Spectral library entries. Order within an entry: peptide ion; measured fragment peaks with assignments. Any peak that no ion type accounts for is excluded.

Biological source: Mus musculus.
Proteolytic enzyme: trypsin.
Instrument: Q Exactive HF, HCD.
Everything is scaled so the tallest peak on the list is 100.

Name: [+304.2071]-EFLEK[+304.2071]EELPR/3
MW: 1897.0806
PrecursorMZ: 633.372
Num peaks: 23
102.06 20 imm E
112.09 10 imm R-NH3
158.09 10 y1-NH3
175.12 73 y1
255.15 88 y2-NH3
272.17 77 y2
305.22 24 tag ion
385.26 100 y3
434.26 51 b1
514.30 76 y4
538.33 20 y6^2
581.33 49 b2
628.39 32 b5^2
643.34 36 y5
691.40 9 int. EK[+304.2071]E
692.91 34 b6^2
694.41 44 b3
732.93 23 y9^2
757.43 58 b7^2
813.97 16 b8^2
823.46 31 b4
1204.69 22 y7
1464.84 19 y9
Match confidence: very high, 99%

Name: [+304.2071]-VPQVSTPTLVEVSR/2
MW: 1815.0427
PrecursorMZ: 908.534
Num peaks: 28
175.12 5 y1
198.12 1 int. PQ-CO
226.12 9 int. PQ
245.13 2 y2-NH3
305.22 31 tag ion
312.19 1 int. PTL
325.19 4 int. PQV
361.22 8 y3
376.29 53 a1
404.28 74 b1
411.26 1 int. PTLV
490.26 2 y4
540.31 2 int. PTLVE
589.33 2 y5
629.40 5 b3
639.37 2 int. PTLVEV
728.47 5 b4
883.49 2 y8-NH3
900.52 20 y8
916.55 2 b6
1001.57 5 y9
1088.60 13 y10
1187.67 8 y11
1298.70 2 y12-NH3
1315.73 2 y12
1394.77 8 y13-H2O
1395.75 6 y13-NH3
1412.78 100 y13
Match confidence: very high, 99%

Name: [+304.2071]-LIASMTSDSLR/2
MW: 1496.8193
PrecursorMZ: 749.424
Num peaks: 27
104.05 6 imm M
112.09 6 imm R-NH3
158.09 10 y1-NH3
173.13 6 int. SL-CO
175.12 68 y1
201.12 5 int. SL
271.18 5 y2-NH3
288.20 9 y2
305.21 20 tag ion
358.21 5 y3-NH3
375.24 100 y3
390.30 19 a1
418.30 41 b1
473.24 4 y4-NH3
490.26 6 y4
531.38 16 b2
577.30 5 y5
602.42 17 b3
671.45 7 b4-H2O
678.34 4 y6
689.45 17 b4
809.39 6 y7
820.50 12 b5
896.42 14 y8
967.45 22 y9
1080.54 30 y10
1123.60 13 b8
Match confidence: very high, 99%